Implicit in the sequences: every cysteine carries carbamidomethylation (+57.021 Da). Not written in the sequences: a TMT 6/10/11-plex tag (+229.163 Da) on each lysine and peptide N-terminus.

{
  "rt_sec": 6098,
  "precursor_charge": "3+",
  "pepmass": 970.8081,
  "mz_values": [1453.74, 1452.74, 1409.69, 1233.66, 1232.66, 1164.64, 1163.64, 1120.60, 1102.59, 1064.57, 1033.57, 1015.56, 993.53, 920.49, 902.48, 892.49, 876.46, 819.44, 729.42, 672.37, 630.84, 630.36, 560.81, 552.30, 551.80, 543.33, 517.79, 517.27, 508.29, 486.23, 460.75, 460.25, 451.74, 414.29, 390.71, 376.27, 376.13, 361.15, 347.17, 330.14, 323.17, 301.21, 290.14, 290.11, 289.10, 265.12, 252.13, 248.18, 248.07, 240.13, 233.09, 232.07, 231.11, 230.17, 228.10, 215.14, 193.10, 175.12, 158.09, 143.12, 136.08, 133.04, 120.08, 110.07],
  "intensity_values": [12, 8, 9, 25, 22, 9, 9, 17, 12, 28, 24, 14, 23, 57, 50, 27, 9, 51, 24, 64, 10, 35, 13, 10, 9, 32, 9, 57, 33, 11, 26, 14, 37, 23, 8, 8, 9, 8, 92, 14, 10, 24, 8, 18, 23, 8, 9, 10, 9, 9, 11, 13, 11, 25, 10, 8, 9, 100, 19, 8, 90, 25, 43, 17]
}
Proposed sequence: unidentified

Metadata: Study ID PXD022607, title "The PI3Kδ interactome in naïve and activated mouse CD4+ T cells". The sample was taken from Mus musculus. The sample: material: CD4+ T cell blasts; extract: streptavidin affinity purification; mixed: p110δ-AviTag vs control pull-down, unstimulated vs TCR-stimulated. Proteins were proteolysed with trypsin. Instrument used: Q Exactive Plus. Fragmentation used: HCD.